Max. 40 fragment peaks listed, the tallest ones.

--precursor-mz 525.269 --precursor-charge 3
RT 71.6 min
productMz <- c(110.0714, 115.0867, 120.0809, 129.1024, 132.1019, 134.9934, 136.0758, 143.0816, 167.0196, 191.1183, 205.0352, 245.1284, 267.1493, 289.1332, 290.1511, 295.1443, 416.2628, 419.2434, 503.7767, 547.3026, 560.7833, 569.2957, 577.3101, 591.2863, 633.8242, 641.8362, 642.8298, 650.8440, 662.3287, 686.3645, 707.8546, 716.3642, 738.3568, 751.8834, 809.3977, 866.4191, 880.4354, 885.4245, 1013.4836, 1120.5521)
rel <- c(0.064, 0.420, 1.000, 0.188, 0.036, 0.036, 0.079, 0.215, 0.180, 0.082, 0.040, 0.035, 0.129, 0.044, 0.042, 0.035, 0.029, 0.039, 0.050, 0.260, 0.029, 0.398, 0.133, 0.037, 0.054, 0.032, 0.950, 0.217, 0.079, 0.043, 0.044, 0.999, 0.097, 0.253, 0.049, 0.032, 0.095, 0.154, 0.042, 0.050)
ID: AAFFTRAFDQIRM
Reliability: highly likely, 90%
Other candidates: AAFFTRAFDQLRM, less likely, 5%
The sequence fits with Ile and with Leu.
Mods: none
Share of listed intensity explained: 76%
Backbone bonds with an ion: 9 of 12
Matched peaks for the first candidate:
419.2434	y3
547.3026	y4
662.3287	y5
809.3977	y6
880.4354	y7
569.2957	y9²⁺
642.8298	y10²⁺
716.3642	y11²⁺
751.8834	y12²⁺
143.0816	b2
290.1511	b3
289.1332	y2-NH3
1120.5521	y9-NH3
560.7833	y9-NH3²⁺
633.8242	y10-H2O²⁺
707.8546	y11-NH3²⁺
115.0867	a2
267.1493	internal FF-CO
295.1443	internal FF
120.0809	imm F

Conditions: Organisms in this study: Escherichia coli and Homo sapiens. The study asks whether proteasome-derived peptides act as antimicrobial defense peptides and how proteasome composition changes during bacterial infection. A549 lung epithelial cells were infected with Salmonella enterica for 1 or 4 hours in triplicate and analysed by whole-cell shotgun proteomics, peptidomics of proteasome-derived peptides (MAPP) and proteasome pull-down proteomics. The peptides were not produced by a protease digestion step. Acquisition details: instrument Orbitrap Exploris 480, fragmentation HCD.